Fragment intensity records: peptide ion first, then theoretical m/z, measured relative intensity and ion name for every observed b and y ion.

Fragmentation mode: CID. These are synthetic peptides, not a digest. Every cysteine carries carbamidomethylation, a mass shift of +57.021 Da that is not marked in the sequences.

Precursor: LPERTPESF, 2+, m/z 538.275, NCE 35
-----
m=166.086 i=40 y1+
m=211.144 i=24 b2+
m=253.118 i=123 y2+
m=340.187 i=13 b3+
m=347.698 i=3 b6++
m=382.161 i=3 y3+
m=412.219 i=67 b7++
m=433.206 i=15 y7++
m=455.735 i=191 b8++
m=479.214 i=88 y4+
m=481.733 i=999 y8++
m=496.288 i=37 b4+
m=580.261 i=27 y5+
m=597.336 i=101 b5+
m=694.388 i=4 b6+
m=736.362 i=35 y6+
m=823.431 i=222 b7+
m=865.405 i=115 y7+
m=910.463 i=65 b8+
m=962.458 i=57 y8+
-----

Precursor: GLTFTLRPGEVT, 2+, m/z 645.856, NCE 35
-----
m=219.134 i=33 y2+
m=272.160 i=19 b3+
m=348.177 i=5 y3+
m=386.222 i=1 y7++
m=395.235 i=1 b7++
m=405.198 i=2 y4+
m=419.229 i=12 b4+
m=436.745 i=1 y8++
m=472.272 i=1 b9++
m=502.251 i=999 y5+
m=510.280 i=17 y9++
m=520.277 i=53 b5+
m=536.793 i=72 b10++
m=560.803 i=92 y10++
m=586.327 i=629 b11++
m=617.346 i=96 y11++
m=633.361 i=94 b6+
m=658.352 i=228 y6+
m=771.436 i=116 y7+
m=789.462 i=939 b7+
m=872.484 i=98 y8+
m=886.515 i=2 b8+
m=943.536 i=8 b9+
m=1019.552 i=37 y9+
m=1072.579 i=123 b10+
m=1120.600 i=16 y10+
m=1171.647 i=19 b11+
-----

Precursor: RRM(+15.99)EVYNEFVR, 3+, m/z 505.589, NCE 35
-----
m=157.108 i=90 b2++
m=175.119 i=470 y1+
m=211.132 i=26 y3++
m=230.626 i=101 b3++
m=274.187 i=120 y2+
m=295.147 i=461 b4++
m=313.210 i=155 b2+
m=332.674 i=48 y5++
m=344.682 i=119 b5++
m=414.206 i=105 y6++
m=421.256 i=697 y3+
m=426.213 i=164 b6++
m=460.245 i=185 b3+
m=547.756 i=976 b8++
m=550.298 i=364 y4+
m=589.287 i=490 b4+
m=621.290 i=999 b9++
m=664.341 i=519 y5+
m=670.824 i=632 b10++
m=679.830 i=218 y10++
m=688.356 i=51 b5+
m=827.405 i=324 y6+
m=851.419 i=4 b6+
m=926.473 i=270 y7+
m=965.462 i=1 b7+
m=1055.516 i=59 y8+
m=1094.505 i=3 b8+
m=1202.551 i=6 y9+
m=1241.573 i=3 b9+
-----

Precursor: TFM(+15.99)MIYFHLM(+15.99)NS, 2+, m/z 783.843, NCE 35
-----
m=220.093 i=6 y2+
m=249.123 i=22 b2+
m=367.128 i=73 y3+
m=396.159 i=106 b3+
m=464.205 i=10 y7++
m=480.212 i=82 y4+
m=527.199 i=191 b4+
m=544.241 i=26 b8++
m=586.267 i=20 y9++
m=600.783 i=78 b9++
m=617.271 i=363 y5+
m=640.283 i=609 b5+
m=659.785 i=524 y10++
m=674.300 i=214 b10++
m=731.322 i=709 b11++
m=733.319 i=62 y11++
m=764.340 i=440 y6+
m=803.347 i=176 b6+
m=927.403 i=999 y7+
m=950.415 i=177 b7+
m=1040.487 i=236 y8+
m=1087.474 i=97 b8+
m=1171.527 i=204 y9+
m=1200.558 i=153 b9+
m=1318.563 i=109 y10+
m=1347.593 i=230 b10+
-----

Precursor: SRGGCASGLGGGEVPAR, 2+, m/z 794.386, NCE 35
-----
m=244.140 i=36 b2+
m=246.156 i=7 y2+
m=301.162 i=22 b3+
m=343.209 i=266 y3+
m=358.183 i=20 b4+
m=367.156 i=5 b8++
m=423.698 i=7 b9++
m=428.238 i=22 y9++
m=442.277 i=860 y4+
m=452.209 i=10 b10++
m=500.265 i=22 y11++
m=509.230 i=53 b12++
m=518.214 i=38 b5+
m=571.320 i=29 y5+
m=573.751 i=25 b13++
m=589.251 i=53 b6+
m=623.286 i=28 b14++
m=628.341 i=62 y6+
m=644.309 i=20 y14++
m=676.283 i=54 b7+
m=685.363 i=120 y7+
m=707.331 i=24 b16++
m=733.305 i=50 b8+
m=742.384 i=424 y8+
m=750.870 i=74 y16++
m=846.389 i=96 b9+
m=855.468 i=96 y9+
m=903.410 i=53 b10+
m=912.490 i=264 y10+
m=960.432 i=36 b11+
m=999.522 i=272 y11+
m=1017.453 i=56 b12+
m=1070.559 i=152 y12+
m=1146.496 i=999 b13+
m=1230.590 i=39 y13+
m=1245.564 i=495 b14+
m=1287.611 i=50 y14+
m=1342.617 i=8 b15+
m=1344.632 i=292 y15+
m=1413.654 i=163 b16+
-----

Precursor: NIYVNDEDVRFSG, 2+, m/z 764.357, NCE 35
-----
m=228.134 i=92 b2+
m=310.140 i=112 y3+
m=391.198 i=523 b3+
m=405.193 i=3 y7++
m=466.241 i=921 y4+
m=490.266 i=239 b4+
m=565.309 i=235 y5+
m=604.309 i=87 b5+
m=609.791 i=317 b10++
m=650.794 i=827 y11++
m=680.336 i=185 y6+
m=683.325 i=290 b11++
m=707.336 i=60 y12++
m=719.336 i=190 b6+
m=726.841 i=858 b12++
m=809.379 i=203 y7+
m=848.378 i=56 b7+
m=924.406 i=248 y8+
m=963.405 i=202 b8+
m=1038.449 i=999 y9+
m=1062.474 i=451 b9+
m=1137.517 i=663 y10+
m=1218.575 i=365 b10+
m=1300.580 i=981 y11+
m=1365.643 i=26 b11+
m=1413.664 i=1 y12+
-----

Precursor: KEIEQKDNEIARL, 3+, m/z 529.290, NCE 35
-----
m=180.124 i=1 y3++
m=186.118 i=1 b3++
m=236.666 i=2 y4++
m=258.145 i=38 b2+
m=288.203 i=27 y2+
m=301.187 i=1 y5++
m=358.208 i=4 y6++
m=359.240 i=159 y3+
m=371.229 i=46 b3+
m=378.716 i=4 b6++
m=415.722 i=5 y7++
m=436.230 i=83 b7++
m=472.324 i=253 y4+
m=479.769 i=115 y8++
m=493.251 i=31 b8++
m=500.271 i=63 b4+
m=543.799 i=120 y9++
m=557.772 i=35 b9++
m=601.367 i=101 y5+
m=608.320 i=89 y10++
m=614.314 i=37 b10++
m=628.330 i=42 b5+
m=649.833 i=4 b11++
m=664.862 i=436 y11++
m=715.410 i=152 y6+
m=729.383 i=999 y12++
m=756.425 i=39 b6+
m=830.437 i=136 y7+
m=871.452 i=10 b7+
m=958.532 i=27 y8+
m=985.495 i=1 b8+
m=1086.590 i=13 y9+
m=1114.537 i=1 b9+
m=1215.633 i=4 y10+
-----

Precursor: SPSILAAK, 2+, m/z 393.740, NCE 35
-----
m=147.113 i=35 y1+
m=185.092 i=459 b2+
m=218.150 i=40 y2+
m=272.124 i=31 b3+
m=289.187 i=123 y3+
m=301.697 i=52 y6++
m=350.224 i=870 y7++
m=385.208 i=999 b4+
m=402.271 i=245 y4+
m=498.292 i=46 b5+
m=515.355 i=127 y5+
m=569.329 i=23 b6+
m=602.387 i=954 y6+
m=640.366 i=29 b7+
m=699.440 i=70 y7+
-----

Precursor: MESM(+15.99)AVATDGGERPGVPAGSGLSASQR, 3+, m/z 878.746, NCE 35
-----
m=261.090 i=8 b2+
m=274.643 i=1 y5++
m=303.178 i=3 y2+
m=331.185 i=7 y6++
m=348.122 i=12 b3+
m=359.696 i=3 y7++
m=390.210 i=13 y3+
m=403.212 i=3 y8++
m=461.247 i=9 y4+
m=467.241 i=4 y10++
m=495.158 i=20 b4+
m=515.767 i=161 y11++
m=548.279 i=37 y5+
m=565.302 i=6 y12++
m=566.195 i=32 b5+
m=593.812 i=5 y13++
m=642.339 i=111 y14++
m=661.363 i=18 y6+
m=665.263 i=118 b6+
m=676.284 i=35 b13++
m=718.384 i=56 y7+
m=720.389 i=107 y15++
m=724.811 i=9 b14++
m=736.300 i=53 b7+
m=753.322 i=28 b15++
m=784.911 i=48 y16++
m=802.856 i=248 b16++
m=805.416 i=28 y8+
m=813.421 i=50 y17++
m=837.348 i=32 b8+
m=841.932 i=262 y18++
m=851.382 i=70 b17++
m=862.438 i=52 y9+
m=886.901 i=7 b18++
m=899.446 i=227 y19++
m=915.411 i=9 b19++
m=933.475 i=25 y10+
m=949.969 i=413 y20++
m=952.375 i=49 b9+
m=958.927 i=3 b20++
m=985.488 i=999 y21++
m=987.438 i=20 b21++
m=1009.396 i=15 b10+
m=1030.528 i=316 y11+
m=1035.022 i=358 y22++
m=1066.418 i=7 b11+
m=1070.541 i=195 y23++
m=1087.496 i=18 b23++
m=1129.596 i=11 y12+
m=1144.058 i=47 y24++
m=1166.531 i=8 b25++
m=1186.617 i=9 y13+
m=1187.574 i=253 y25++
m=1195.461 i=25 b12+
m=1230.560 i=13 b26++
m=1252.096 i=25 y26++
m=1283.670 i=37 y14+
m=1351.562 i=47 b13+
m=1448.615 i=2 b14+
m=1505.636 i=2 b15+
m=1604.704 i=34 b16+
m=1829.816 i=1 b19+
-----